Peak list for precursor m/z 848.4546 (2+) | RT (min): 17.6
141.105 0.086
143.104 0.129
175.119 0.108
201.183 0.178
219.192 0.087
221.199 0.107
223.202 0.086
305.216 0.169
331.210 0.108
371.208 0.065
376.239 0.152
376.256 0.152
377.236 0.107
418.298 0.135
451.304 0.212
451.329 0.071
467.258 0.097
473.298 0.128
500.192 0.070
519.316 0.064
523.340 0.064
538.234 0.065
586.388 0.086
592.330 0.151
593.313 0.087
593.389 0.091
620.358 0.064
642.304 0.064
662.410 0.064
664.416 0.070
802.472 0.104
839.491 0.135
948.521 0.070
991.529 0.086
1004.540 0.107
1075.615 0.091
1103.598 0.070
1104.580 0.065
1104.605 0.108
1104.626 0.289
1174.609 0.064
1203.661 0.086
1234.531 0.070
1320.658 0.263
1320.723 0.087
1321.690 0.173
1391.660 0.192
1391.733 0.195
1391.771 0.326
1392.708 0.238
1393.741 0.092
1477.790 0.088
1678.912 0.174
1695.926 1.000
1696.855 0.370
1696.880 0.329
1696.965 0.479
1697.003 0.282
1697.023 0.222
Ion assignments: y10+ at 1104.626, whole tag at 305.216, b1+ at 376.256, b3+ at 592.330, y1+ at 175.119, y3+ at 331.210, b7+ at 1004.540, a8+ at 1075.615, y12+ at 1320.723, y9+ at 991.529, b8+ at 1103.598
Candidates, best first:
- [+304.2054]-ATDLNQGVVYGVR [good]
PTMs: an iTRAQ 8-plex tag on the N-terminus; Chemical formula: C67[13C]7H122N21[15N]O23; Calculated mass: 1694.9258 Da; Precursor mass error: -18.4 ppm; Intensity explained: 16%; Backbone bonds with an ion: 7 of 12; Taxon: Arachis hypogaea; Observed mass: 1694.895 Da

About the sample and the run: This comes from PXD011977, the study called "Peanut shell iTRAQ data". organism=Arachis hypogaea. Sample details: run type: fraction series; material: shell; extract: high-pH reversed-phase peptide fraction; itraq channels: mixed treatment conditions. For digestion, trypsin was used. Data acquired on TripleTOF 5600.